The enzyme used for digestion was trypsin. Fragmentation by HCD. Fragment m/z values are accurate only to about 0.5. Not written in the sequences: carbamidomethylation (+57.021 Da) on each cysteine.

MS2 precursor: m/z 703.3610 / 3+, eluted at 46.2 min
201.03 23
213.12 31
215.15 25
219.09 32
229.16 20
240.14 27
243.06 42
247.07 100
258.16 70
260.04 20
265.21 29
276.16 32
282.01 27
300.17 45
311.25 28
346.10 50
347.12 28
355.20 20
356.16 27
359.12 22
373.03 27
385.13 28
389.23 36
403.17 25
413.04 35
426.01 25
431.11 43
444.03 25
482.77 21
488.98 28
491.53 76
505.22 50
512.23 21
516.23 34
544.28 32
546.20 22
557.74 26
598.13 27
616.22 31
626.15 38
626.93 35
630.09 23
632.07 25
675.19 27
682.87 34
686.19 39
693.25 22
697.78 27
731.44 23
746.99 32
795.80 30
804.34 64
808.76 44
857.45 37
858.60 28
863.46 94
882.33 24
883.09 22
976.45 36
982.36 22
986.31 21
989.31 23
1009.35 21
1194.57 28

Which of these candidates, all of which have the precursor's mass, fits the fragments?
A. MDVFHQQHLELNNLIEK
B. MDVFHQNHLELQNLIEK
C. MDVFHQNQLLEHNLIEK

B, peptide MDVFHQNHLELQNLIEK. The number of matched b and y ions is 13 for A, 18 for B and 12 for C.

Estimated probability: 99%
Fragment ions: 276.16 y2, 389.23 y3, 616.22 y5, 857.45 y7, 413.04 y10^3, 808.76 y13^2, 882.33 y14^2, 989.31 y16^2, 247.07 b2, 346.10 b3, 1009.35 b8, 505.22 b8^2, 626.15 b10^2, 682.87 b11^2, 746.99 b12^2, 804.34 b13^2, 219.09 a2